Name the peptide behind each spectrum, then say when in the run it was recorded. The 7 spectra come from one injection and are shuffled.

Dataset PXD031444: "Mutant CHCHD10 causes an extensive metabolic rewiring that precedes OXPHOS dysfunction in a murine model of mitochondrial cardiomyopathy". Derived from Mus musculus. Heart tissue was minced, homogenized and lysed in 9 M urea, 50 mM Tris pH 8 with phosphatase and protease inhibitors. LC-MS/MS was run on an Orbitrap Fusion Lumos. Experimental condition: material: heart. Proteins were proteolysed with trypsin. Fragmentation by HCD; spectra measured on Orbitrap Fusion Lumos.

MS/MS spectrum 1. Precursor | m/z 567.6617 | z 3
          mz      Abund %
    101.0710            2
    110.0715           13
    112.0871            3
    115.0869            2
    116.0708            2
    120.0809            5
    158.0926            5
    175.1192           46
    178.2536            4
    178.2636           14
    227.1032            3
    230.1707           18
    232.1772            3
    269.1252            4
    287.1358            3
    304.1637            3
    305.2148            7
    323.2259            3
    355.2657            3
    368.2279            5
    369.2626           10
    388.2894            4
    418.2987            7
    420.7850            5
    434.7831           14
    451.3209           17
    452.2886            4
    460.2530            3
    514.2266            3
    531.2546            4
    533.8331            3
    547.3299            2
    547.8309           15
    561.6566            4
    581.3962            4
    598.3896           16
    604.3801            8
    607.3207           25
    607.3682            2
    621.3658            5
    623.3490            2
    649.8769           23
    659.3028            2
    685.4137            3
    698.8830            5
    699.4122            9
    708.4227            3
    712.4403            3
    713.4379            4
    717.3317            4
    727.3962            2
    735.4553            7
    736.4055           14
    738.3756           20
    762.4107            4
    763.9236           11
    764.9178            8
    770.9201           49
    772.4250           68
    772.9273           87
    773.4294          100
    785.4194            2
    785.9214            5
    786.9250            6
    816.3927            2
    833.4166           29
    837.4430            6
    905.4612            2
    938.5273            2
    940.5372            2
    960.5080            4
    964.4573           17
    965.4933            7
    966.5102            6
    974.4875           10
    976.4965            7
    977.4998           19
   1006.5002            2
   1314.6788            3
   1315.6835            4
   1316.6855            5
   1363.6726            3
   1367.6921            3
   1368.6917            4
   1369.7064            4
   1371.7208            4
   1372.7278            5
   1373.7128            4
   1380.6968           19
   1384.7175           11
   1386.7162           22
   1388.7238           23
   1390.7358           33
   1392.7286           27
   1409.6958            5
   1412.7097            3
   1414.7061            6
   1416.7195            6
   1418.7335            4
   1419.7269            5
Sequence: [TMTpro]-K[TMTpro]MPEFGVER
Confidence: near certain
Could also be: none in contention
Fragment ions: imm. R-17 (112.0871), imm. F (120.0809), y1-17 (158.0926), y1 (175.1192), y2-17 (287.1358), y2 (304.1637), whole tag (305.2148), b1^2+ (369.2626), b2^2+ (434.7831), y4 (460.2530), b4^2+ (547.8309), precursor-18^3+ (561.6566), y5 (607.3207), b5^2+ (621.3658), b6^2+ (649.8769), internal PEFGVE (659.3028), b7^2+ (699.4122), y7-17 (816.3927), y7 (833.4166), y8 (964.4573)
Elution time: 47.6 minutes

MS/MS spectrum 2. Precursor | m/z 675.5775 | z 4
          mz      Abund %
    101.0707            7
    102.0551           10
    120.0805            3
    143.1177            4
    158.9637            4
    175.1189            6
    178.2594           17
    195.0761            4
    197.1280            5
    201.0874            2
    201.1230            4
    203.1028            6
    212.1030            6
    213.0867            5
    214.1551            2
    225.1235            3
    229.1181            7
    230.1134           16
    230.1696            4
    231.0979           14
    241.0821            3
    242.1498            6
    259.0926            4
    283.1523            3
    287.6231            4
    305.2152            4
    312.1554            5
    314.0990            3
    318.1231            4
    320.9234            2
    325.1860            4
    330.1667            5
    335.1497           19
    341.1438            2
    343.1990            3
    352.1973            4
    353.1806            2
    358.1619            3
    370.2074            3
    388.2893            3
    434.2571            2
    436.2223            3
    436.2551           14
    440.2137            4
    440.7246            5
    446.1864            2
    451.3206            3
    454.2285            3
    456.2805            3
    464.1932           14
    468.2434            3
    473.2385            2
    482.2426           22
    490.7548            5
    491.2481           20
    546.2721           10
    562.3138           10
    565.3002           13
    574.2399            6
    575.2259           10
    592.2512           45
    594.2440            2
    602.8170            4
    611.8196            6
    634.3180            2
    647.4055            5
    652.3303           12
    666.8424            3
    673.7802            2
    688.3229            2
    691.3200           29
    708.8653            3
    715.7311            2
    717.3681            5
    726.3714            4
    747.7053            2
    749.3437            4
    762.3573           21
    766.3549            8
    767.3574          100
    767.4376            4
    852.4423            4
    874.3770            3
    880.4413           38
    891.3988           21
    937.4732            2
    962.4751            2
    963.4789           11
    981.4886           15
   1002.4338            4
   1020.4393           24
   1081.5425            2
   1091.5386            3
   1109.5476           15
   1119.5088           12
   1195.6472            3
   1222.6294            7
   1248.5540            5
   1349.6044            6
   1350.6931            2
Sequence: [TMTpro]-MESDLTQLQTEVEEAVQEC[Carbamidomethyl]R
Confidence: near certain
Could also be: none in contention
Fragment ions: imm. Q (101.0707), imm. E (102.0551), y1 (175.1189), internal EA (201.0874), internal DL-28 (201.1230), internal TE-28 (203.1028), internal TQ-18 (212.1030), internal TE-18 (213.0867), internal QL-28 (214.1551), internal DL (229.1181), internal TQ (230.1134), internal TE (231.0979), internal EE-18 (241.0821), internal QL (242.1498), internal EE (259.0926), y4-18^2+ (287.6231), whole tag (305.2152), internal DLT-18 (312.1554), y2-17 (318.1231), internal LTQ-18 (325.1860), internal DLT (330.1667), y2 (335.1497), internal LTQ (343.1990), internal EVE (358.1619), internal QLQ (370.2074), b1 (436.2551), y3-18 (446.1864), internal LTQL (456.2805), y3 (464.1932), b2 (565.3002), y4-18 (574.2399), y4-17 (575.2259), y4 (592.2512), b3-18 (634.3180), b3 (652.3303), y5 (691.3200), b4-18 (749.3437), y6 (762.3573), b4 (767.3574), a5 (852.4423), y7-17 (874.3770), b5 (880.4413), y7 (891.3988), b6-18 (963.4789), b6 (981.4886), y8-18 (1002.4338), y8 (1020.4393), b7-18 (1091.5386), b7 (1109.5476), y9 (1119.5088), b8 (1222.6294), y10 (1248.5540), y11 (1349.6044), b9 (1350.6931)
Elution time: 107.2 minutes

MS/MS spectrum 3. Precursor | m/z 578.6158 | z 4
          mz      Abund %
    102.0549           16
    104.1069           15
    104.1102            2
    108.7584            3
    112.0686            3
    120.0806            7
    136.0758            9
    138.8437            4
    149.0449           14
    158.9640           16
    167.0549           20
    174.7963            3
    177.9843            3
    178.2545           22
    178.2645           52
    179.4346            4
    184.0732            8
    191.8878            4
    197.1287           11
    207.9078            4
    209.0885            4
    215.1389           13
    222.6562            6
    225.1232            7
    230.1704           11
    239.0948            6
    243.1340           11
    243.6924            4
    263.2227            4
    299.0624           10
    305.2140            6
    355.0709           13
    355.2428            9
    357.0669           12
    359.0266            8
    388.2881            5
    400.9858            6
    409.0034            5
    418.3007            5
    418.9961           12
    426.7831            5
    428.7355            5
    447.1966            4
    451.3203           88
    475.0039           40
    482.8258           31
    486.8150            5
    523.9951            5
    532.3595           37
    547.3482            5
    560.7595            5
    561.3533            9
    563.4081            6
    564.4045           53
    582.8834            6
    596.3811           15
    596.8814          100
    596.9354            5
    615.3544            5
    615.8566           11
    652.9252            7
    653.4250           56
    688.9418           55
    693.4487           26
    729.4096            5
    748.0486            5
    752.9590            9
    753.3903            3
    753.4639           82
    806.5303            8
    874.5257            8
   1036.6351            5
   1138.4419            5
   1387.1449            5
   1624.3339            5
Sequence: [TMTpro]-K[TMTpro]NLVELAELELK[TMTpro]
Confidence: near certain
Could also be: none in contention
Fragment ions: imm. E (102.0549), internal EL-28 (215.1389), internal EL-18 (225.1232), internal EL (243.1340), whole tag (305.2140), y1 (451.3203), b3^2+ (482.8258), b4^2+ (532.3595), y2 (564.4045), b5^2+ (596.8814), b6^2+ (653.4250), b7^2+ (688.9418), y3 (693.4487), b8^2+ (753.4639), y4 (806.5303), b10^2+ (874.5257)
Elution time: 95.1 minutes

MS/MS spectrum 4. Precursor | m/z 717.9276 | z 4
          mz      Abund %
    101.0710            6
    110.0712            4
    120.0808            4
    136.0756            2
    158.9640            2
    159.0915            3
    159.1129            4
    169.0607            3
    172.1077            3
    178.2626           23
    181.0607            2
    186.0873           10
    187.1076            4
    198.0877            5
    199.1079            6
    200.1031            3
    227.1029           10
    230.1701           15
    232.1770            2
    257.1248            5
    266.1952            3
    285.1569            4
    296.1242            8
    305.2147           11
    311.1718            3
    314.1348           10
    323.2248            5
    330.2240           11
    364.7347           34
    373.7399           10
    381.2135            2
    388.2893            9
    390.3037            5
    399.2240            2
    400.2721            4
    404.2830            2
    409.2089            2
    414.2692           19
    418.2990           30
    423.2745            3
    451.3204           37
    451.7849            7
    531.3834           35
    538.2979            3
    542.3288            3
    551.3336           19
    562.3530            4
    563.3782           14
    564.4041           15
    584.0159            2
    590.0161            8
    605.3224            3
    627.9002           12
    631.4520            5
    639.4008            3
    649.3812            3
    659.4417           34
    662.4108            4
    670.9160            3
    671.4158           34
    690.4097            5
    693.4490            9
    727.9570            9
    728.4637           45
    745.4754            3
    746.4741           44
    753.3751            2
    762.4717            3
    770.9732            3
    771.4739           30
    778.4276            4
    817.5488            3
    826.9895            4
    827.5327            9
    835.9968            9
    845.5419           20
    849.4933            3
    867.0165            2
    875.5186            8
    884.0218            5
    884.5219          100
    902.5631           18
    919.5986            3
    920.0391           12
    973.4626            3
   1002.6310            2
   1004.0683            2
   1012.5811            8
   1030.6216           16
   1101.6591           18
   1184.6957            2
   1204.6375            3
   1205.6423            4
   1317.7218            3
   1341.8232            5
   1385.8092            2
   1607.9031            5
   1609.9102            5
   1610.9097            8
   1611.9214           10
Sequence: [TMTpro]-LLQSVGQAPESISEK[TMTpro]ELK[TMTpro]
Confidence: near certain
Could also be: none in contention
Fragment ions: imm. Q (101.0710), internal SV-28 (159.1129), internal QA-28 (172.1077), internal GQ (186.0873), internal SV (187.1076), internal PE-28 (199.1079), internal QA (200.1031), internal PE (227.1029), internal GQA (257.1248), internal VGQ (285.1569), internal PES-18 (296.1242), whole tag (305.2147), internal PES (314.1348), a1 (390.3037), b1 (418.2990), y1 (451.3204), b2 (531.3834), internal EK[TMTpro] (562.3530), y4^2+ (563.3782), y2 (564.4041), y10^3+ (590.0161), y5^2+ (627.9002), a3 (631.4520), internal SEK[TMTpro] (649.3812), b3 (659.4417), y6-18^2+ (662.4108), y6^2+ (671.4158), y3 (693.4490), y7^2+ (727.9570), b4-18 (728.4637), b4 (746.4741), y8-18^2+ (762.4717), y8^2+ (771.4739), internal SEK[TMTpro]E (778.4276), a5 (817.5488), y9-18^2+ (826.9895), b5-18 (827.5327), y9^2+ (835.9968), b5 (845.5419), y10-18^2+ (875.5186), y10^2+ (884.5219), b6 (902.5631), y11^2+ (920.0391), a7 (1002.6310), y13-17^2+ (1004.0683), y13^2+ (1012.5811), b7 (1030.6216), b8 (1101.6591), y6 (1341.8232)
Elution time: 74.4 minutes

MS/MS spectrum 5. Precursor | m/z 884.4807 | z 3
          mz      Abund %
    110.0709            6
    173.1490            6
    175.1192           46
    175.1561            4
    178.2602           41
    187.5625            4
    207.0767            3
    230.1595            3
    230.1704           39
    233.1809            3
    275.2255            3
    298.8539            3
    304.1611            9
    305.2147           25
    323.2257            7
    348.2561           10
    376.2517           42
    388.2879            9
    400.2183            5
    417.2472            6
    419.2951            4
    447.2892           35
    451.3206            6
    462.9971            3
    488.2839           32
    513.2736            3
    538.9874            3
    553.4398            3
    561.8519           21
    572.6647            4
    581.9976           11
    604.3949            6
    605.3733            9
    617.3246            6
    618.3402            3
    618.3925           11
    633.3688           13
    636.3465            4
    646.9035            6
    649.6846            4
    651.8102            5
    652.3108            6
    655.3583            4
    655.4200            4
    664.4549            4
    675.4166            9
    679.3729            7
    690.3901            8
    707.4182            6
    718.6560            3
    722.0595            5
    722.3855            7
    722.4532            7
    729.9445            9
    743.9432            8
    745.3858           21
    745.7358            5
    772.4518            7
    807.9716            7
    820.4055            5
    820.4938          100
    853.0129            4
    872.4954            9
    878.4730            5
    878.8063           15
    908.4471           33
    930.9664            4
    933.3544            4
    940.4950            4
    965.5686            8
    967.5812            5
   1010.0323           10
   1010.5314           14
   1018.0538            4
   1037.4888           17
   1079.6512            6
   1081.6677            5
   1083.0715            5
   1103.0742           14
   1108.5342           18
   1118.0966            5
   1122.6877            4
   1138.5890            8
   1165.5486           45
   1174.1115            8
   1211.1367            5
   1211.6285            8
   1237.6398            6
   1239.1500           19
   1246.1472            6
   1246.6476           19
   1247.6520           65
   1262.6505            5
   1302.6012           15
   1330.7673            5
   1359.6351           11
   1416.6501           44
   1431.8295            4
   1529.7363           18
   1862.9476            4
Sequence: [TMTpro]-AAWGK[TMTpro]IGGHGAEYGAEALER
Confidence: near certain
Could also be: none in contention
Fragment ions: imm. H (110.0709), y1 (175.1192), y2 (304.1611), whole tag (305.2147), a1 (348.2561), b1 (376.2517), y3-17 (400.2183), y3 (417.2472), a2 (419.2951), b2 (447.2892), y4 (488.2839), b5^2+ (561.8519), a3 (605.3733), y5 (617.3246), b6^2+ (618.3925), b3 (633.3688), b7^2+ (646.9035), y12^2+ (651.8102), y12^2+ iso1 (652.3108), b8^2+ (675.4166), b4 (690.3901), b9^2+ (743.9432), y7 (745.3858), b10^2+ (772.4518), b11^2+ (807.9716), b12^2+ (872.4954), precursor-18^3+ (878.4730), precursor-17^3+ (878.8063), y8 (908.4471), y17^2+ (1010.0323), y17^2+ iso1 (1010.5314), b15^2+ (1018.0538), y9 (1037.4888), y18^2+ (1103.0742), y10 (1108.5342), b17^2+ (1118.0966), b5 (1122.6877), y19^2+ (1138.5890), y11 (1165.5486), b19^2+ (1239.1500), y12 (1302.6012), y13 (1359.6351), y14 (1416.6501), y15 (1529.7363)
Elution time: 53.4 minutes

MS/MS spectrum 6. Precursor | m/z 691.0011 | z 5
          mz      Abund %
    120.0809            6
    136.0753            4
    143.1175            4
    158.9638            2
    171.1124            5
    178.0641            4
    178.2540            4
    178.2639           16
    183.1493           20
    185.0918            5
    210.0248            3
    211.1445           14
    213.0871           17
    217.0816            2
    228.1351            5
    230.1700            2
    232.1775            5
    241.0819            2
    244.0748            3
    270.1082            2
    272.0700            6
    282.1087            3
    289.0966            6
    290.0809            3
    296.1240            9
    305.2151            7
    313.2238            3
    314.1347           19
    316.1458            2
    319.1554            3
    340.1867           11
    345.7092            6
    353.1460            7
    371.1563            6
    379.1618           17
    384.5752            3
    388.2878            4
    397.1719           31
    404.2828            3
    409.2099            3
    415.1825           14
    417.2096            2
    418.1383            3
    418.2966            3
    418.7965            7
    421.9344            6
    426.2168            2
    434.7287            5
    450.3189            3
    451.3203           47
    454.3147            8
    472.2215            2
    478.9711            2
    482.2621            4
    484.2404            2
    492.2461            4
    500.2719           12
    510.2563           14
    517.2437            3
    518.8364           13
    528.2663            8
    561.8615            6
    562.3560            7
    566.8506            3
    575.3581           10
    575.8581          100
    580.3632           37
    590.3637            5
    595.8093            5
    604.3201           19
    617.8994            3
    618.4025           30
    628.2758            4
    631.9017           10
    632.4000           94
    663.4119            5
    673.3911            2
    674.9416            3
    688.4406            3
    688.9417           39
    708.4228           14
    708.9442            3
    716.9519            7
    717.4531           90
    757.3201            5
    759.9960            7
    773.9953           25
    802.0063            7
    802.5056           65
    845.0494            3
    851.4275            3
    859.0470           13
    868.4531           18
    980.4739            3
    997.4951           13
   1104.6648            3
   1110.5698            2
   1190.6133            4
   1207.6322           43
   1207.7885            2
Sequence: [TMTpro]-VK[TMTpro]AENIIGLGLPDTTIPIEC[Carbamidomethyl]QEK[TMTpro]
Confidence: near certain
Could also be: none in contention
Fragment ions: internal IG-28 (143.1175), internal IG (171.1124), internal LP-28 (183.1493), internal PD-28 (185.0918), internal LP (211.1445), internal PD (213.0871), internal DT (217.0816), internal NI (228.1351), internal EC[Carbamidomethyl]-18 (272.0700), internal C[Carbamidomethyl]Q (289.0966), internal EC[Carbamidomethyl] (290.0809), internal PDT-18 (296.1240), whole tag (305.2151), internal PDT (314.1347), internal PIE (340.1867), y3-18^2+ (345.7092), b1 (404.2828), internal PDTT (415.1825), internal EC[Carbamidomethyl]Q (418.1383), b2^2+ (418.7965), y4-17^2+ (426.2168), y4^2+ (434.7287), y1 (451.3203), b3^2+ (454.3147), b4^2+ (518.8364), internal PDTTI (528.2663), y2-18 (562.3560), b5-18^2+ (566.8506), b5^2+ (575.8581), y2 (580.3632), y7-17^2+ (595.8093), y7^2+ (604.3201), internal PIEC[Carbamidomethyl]Q (628.2758), b6^2+ (632.4000), b7^2+ (688.9417), y3 (708.4228), b8-17^2+ (708.9442), b8^2+ (717.4531), internal PIEC[Carbamidomethyl]QE (757.3201), b9^2+ (773.9953), b10^2+ (802.5056), y4-17 (851.4275), b11^2+ (859.0470), y4 (868.4531), y5-17 (980.4739), y5 (997.4951), y6 (1110.5698), y7-17 (1190.6133), y7 (1207.6322)
Elution time: 90.1 minutes

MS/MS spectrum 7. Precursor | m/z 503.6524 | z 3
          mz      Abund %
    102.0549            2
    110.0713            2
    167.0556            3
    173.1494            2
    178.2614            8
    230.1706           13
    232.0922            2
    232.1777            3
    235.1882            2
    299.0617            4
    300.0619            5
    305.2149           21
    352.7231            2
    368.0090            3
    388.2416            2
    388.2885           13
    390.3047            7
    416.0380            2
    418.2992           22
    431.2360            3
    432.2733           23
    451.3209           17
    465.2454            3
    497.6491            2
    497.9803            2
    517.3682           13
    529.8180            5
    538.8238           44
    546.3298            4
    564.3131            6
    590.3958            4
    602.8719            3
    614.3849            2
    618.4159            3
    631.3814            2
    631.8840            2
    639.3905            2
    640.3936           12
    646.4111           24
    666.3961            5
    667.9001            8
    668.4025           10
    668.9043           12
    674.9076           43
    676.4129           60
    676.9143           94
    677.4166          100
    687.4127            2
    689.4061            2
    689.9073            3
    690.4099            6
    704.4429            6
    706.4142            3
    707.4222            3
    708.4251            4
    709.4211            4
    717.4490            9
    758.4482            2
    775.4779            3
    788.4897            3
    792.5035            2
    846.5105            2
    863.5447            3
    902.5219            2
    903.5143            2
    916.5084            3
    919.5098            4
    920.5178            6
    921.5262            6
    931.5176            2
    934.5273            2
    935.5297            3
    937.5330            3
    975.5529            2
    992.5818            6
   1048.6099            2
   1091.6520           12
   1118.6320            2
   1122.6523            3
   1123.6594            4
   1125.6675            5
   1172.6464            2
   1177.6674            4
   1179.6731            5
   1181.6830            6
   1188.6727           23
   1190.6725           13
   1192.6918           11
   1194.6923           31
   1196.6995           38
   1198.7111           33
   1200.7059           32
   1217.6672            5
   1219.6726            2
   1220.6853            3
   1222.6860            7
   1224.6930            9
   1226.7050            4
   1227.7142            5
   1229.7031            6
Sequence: [TMTpro]-IVEAANRK[TMTpro]
Confidence: near certain
Could also be: none in contention
Fragment ions: imm. E (102.0549), whole tag (305.2149), y3-17^2+ (352.7231), y4-17^2+ (388.2416), a1 (390.3047), b1 (418.2992), y5^2+ (432.2733), y1 (451.3209), precursor-18^3+ (497.6491), precursor-17^3+ (497.9803), b2 (517.3682), b7^2+ (529.8180), y7^2+ (546.3298), y2-17 (590.3958), a3 (618.4159), b3 (646.4111), y3-17 (704.4429), b4 (717.4490), y4-17 (775.4779), b5 (788.4897), y4 (792.5035), y5-17 (846.5105), y5 (863.5447), b6 (902.5219), y6-17 (975.5529), y6 (992.5818), y7 (1091.6520)
Elution time: 28.5 minutes